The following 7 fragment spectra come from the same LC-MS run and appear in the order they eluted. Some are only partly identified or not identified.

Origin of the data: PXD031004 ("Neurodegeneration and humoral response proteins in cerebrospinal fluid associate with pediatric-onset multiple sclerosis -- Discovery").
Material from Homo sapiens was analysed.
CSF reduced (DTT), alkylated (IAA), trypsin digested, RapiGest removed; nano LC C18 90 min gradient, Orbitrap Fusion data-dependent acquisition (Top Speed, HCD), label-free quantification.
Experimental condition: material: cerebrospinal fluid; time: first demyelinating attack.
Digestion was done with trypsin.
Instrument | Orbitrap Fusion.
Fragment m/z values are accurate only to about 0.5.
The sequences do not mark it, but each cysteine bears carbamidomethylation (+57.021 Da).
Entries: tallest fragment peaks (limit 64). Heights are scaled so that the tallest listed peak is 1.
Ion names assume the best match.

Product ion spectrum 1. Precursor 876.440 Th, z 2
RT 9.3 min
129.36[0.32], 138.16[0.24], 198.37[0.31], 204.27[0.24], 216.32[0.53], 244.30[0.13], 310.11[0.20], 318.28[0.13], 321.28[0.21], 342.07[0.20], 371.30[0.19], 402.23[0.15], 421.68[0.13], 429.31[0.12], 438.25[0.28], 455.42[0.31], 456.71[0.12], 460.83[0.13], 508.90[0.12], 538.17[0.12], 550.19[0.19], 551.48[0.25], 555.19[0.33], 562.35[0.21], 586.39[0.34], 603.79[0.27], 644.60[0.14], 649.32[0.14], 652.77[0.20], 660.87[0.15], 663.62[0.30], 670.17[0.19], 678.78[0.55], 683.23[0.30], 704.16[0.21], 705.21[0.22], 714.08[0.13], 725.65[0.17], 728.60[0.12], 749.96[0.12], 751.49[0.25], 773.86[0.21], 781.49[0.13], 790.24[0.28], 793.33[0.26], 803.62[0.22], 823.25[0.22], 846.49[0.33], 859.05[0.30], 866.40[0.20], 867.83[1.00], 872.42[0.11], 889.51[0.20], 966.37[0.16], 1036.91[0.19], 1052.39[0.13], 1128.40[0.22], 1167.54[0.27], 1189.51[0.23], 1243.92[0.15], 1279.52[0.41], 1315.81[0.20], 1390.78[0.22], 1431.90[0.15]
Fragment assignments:
- 867.83: parent-H2O^2
- 216.32: b2
- 1279.52: y10
- 586.39: b5
- 846.49: b7-NH3
- 455.42: b4-H2O
- 683.23: b6-NH3
- 438.25: y3
- 803.62: b13^2
- 1390.78: y11-NH3
- 704.16: y5 or y11^2
- 310.11: y2
- 889.51: y7
- 1052.39: y8
- 872.42: y7-NH3
Candidate peptides:
1. NTEKLNYGKEHQYK [0.99]
Mods: none

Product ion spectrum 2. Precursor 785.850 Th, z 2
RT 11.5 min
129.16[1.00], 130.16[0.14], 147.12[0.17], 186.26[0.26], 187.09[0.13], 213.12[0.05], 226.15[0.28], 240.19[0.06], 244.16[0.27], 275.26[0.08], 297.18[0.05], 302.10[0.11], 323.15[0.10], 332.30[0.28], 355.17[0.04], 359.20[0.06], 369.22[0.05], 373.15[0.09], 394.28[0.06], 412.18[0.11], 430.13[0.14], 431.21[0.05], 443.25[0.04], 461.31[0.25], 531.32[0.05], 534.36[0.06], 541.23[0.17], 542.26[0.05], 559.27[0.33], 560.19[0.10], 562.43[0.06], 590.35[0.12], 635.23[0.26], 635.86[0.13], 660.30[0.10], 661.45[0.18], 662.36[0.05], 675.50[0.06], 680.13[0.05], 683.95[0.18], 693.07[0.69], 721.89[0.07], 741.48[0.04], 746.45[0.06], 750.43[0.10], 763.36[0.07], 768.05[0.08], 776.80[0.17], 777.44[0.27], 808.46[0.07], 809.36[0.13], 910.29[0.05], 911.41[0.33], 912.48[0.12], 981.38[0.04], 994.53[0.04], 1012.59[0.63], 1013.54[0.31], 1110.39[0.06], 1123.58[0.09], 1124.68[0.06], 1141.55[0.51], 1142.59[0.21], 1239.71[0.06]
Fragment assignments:
- 129.16: y1-H2O
- 559.27: b5-H2O
- 635.23: y10^2
- 461.31: y3
- 661.45: y5
- 776.80: parent-H2O^2
- 147.12: y1
- 302.10: b3
- 560.19: b5-H2O+i
- 275.26: y2
- 808.46: y6
- 763.36: b7
- 562.43: y4
- 1110.39: b10
- 910.29: b8
- 662.36: y5+i
- 994.53: y8
- 443.25: y3-H2O
- 981.38: a9
Candidate peptides:
1. VDSDCEGFVTWQK [0.90]
Mods: only the fixed ones

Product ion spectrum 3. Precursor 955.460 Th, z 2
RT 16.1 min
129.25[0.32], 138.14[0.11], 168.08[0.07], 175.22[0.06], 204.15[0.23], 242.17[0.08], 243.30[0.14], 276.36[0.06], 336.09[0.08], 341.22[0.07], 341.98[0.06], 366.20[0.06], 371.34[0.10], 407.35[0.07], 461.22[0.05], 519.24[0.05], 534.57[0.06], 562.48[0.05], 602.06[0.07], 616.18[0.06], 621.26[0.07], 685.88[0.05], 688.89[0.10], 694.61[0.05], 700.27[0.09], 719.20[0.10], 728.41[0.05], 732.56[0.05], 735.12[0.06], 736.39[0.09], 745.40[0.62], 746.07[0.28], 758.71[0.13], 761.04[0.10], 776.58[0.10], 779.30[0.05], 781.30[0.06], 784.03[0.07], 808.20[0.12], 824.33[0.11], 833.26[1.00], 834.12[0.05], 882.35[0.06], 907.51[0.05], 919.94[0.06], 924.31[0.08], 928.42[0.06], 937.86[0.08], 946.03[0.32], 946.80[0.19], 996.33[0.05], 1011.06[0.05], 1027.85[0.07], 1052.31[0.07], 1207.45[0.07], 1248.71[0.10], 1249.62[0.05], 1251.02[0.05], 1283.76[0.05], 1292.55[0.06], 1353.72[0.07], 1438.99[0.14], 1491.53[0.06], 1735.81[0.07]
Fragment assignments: no assignments
Candidate peptides: unassigned

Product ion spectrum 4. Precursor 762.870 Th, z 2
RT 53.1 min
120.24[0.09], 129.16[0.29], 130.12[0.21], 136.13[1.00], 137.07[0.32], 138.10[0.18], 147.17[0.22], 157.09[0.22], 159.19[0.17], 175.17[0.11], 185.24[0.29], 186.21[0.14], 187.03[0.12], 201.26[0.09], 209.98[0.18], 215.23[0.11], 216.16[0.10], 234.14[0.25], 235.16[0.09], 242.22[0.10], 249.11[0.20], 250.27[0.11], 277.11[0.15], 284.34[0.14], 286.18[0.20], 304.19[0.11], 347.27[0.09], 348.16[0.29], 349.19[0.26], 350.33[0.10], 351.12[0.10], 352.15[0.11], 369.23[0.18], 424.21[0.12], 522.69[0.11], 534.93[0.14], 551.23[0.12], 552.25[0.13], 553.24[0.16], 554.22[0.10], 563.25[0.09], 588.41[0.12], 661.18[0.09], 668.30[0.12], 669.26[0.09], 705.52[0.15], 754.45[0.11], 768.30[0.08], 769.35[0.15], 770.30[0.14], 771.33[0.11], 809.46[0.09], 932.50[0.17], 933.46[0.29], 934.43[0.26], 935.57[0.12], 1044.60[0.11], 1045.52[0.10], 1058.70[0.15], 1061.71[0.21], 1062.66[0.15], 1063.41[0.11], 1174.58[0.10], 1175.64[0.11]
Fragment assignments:
- 129.16: y1-H2O
- 234.14: y2 or a3
- 147.17: y1
- 347.27: y3
- 120.24: imm. F
Candidate peptides:
1. GFGSGSPGNSSKDLSK [0.90]
Mods: none

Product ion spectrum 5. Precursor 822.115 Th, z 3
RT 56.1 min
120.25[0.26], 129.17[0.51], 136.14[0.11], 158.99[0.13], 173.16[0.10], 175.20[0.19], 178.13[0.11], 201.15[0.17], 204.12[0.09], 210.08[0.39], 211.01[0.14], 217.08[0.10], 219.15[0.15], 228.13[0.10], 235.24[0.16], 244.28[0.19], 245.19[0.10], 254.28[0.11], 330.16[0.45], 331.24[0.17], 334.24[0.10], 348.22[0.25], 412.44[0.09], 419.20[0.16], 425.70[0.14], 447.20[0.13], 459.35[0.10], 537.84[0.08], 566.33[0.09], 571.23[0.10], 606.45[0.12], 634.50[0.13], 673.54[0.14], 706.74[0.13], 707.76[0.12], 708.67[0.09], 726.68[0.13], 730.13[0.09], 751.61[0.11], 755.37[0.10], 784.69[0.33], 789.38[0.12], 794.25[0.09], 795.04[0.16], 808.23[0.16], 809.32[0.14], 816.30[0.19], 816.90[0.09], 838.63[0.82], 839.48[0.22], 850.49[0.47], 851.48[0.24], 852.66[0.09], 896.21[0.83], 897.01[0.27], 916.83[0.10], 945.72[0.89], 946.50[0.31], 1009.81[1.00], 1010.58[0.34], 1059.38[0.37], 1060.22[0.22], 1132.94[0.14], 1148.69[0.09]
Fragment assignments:
- 1009.81: y17^2
- 945.72: y16^2
- 896.21: y15^2
- 838.63: y14^2
- 850.49: y7
- 330.16: b3-H2O
- 1059.38: y18^2
- 784.69: y20^3
- 120.25: imm. F
- 348.22: b3
- 851.48: y7+i
- 175.20: y1
- 816.30: parent-H2O^3
- 201.15: b2
- 808.23: b14^2
- 795.04: y13^2
- 1132.94: y19^2
- 673.54: y17^3
- 447.20: b4
- 706.74: y18^3
- 726.68: y12^2
- 789.38: b7
- 606.45: y5
- 751.61: b13^2
- 173.16: a2
- 459.35: y4
- 1148.69: y10
Candidate peptides:
1. LSFVKVDSHFRQGIPFFGQVR [0.99]
Mods: none

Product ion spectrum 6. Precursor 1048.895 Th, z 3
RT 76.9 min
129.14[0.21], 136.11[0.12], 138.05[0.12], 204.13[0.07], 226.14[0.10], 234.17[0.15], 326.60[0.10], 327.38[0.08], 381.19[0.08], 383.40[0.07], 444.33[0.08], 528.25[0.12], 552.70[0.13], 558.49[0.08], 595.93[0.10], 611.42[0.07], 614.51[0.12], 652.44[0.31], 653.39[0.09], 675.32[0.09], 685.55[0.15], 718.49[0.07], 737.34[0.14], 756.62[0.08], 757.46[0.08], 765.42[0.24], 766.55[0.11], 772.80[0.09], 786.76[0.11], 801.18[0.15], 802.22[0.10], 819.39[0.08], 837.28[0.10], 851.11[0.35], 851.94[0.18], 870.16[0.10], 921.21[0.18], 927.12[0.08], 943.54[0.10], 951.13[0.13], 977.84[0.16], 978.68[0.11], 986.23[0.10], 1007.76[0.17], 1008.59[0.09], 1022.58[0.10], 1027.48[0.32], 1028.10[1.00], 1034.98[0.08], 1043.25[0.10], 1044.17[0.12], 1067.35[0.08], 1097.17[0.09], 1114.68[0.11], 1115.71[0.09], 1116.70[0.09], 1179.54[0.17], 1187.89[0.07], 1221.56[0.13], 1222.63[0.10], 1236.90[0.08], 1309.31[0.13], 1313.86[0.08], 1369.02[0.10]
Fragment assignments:
- 851.11: b14^2
- 129.14: y1-H2O
- 1007.76: y17^2 or b17^2
- 1179.54: b20^2
- 977.84: y24^3
- 234.17: y2
- 1309.31: b22^2
- 951.13: y16^2
- 528.25: y4
- 786.76: b20^3
- 1043.25: parent-H2O^3
- 675.32: y5
- 772.80: y13^2
- 381.19: y3
- 444.33: b7^2
Candidate peptides:
1. TIVRFNRPFLMIIVPTDTQNIFFM(+15.99)SK [0.90]
Mods: oxidation on M24

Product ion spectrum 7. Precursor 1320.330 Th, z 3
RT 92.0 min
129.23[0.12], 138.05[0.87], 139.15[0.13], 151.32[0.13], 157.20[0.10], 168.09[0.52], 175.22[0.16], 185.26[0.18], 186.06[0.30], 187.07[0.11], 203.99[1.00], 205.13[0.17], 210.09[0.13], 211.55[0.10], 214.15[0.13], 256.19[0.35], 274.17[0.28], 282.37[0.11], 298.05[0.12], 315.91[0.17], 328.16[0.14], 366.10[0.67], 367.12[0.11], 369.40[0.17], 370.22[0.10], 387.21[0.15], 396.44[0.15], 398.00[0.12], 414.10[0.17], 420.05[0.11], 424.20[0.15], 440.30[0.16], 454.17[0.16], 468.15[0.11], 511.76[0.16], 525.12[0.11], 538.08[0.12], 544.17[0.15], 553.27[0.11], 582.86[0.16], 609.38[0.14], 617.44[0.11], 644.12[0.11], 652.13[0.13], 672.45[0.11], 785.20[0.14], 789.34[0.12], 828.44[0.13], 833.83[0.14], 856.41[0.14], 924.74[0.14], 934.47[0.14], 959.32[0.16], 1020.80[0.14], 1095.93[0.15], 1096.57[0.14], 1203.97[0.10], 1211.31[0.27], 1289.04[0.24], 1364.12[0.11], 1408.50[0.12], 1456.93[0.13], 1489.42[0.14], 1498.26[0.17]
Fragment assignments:
- 138.05: y2^2
- 256.19: y2-H2O
- 274.17: y2
- 175.22: y1
- 396.44: y6^2
- 387.21: y3
- 1096.57: y9-NH3
- 856.41: b8
- 1020.80: y17^2
- 1456.93: y12
- 672.45: y11^2
- 157.20: y1-H2O
Candidate peptides:
1. LTHSENSSLYM(+15.99)ALNTLQAVRKEIETHQGQEM(+15.99)LVR [0.90]
Mods: oxidation on M11 and oxidation on M31